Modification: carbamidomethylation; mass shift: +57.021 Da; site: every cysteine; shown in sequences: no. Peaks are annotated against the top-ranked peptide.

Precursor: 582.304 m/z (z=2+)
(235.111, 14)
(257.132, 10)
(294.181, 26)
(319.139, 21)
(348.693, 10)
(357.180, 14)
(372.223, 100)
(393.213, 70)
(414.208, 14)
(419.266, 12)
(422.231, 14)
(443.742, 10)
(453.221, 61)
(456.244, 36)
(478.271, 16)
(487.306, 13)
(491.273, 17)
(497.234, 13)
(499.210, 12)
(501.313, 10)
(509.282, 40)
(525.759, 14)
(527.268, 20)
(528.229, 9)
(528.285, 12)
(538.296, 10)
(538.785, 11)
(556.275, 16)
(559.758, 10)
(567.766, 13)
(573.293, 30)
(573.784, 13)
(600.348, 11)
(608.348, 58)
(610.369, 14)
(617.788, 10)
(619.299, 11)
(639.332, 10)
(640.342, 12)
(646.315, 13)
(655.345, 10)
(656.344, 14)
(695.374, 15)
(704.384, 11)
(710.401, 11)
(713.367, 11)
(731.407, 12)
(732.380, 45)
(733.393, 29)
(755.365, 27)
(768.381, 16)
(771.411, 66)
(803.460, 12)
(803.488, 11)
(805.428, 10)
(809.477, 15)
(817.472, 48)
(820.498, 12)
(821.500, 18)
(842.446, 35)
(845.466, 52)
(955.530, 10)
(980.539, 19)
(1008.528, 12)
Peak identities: 319.139 y2, 573.293 parent-H2O++, 573.784 parent-NH3++, 619.299 b5, 704.384 a6, 732.380 b6, 805.428 y6, 817.472 a7, 845.466 b7, 980.539 a8, 1008.528 b8
Leading candidate: MRAPYLIYH (0.99)
Explained intensity: 20%
Bond coverage: 5 of 8
Neutral mass: 1162.593 Da

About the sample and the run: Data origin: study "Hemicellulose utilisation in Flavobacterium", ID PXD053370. The sample is from Flavobacterium sp. F52. Conditions of this sample: strain: DSM2064 (UW101); material: whole cells; medium: minimal A medium with glucose. The peptides come from proteins digested with trypsin. Measurements were performed with Orbitrap Fusion as the instrument.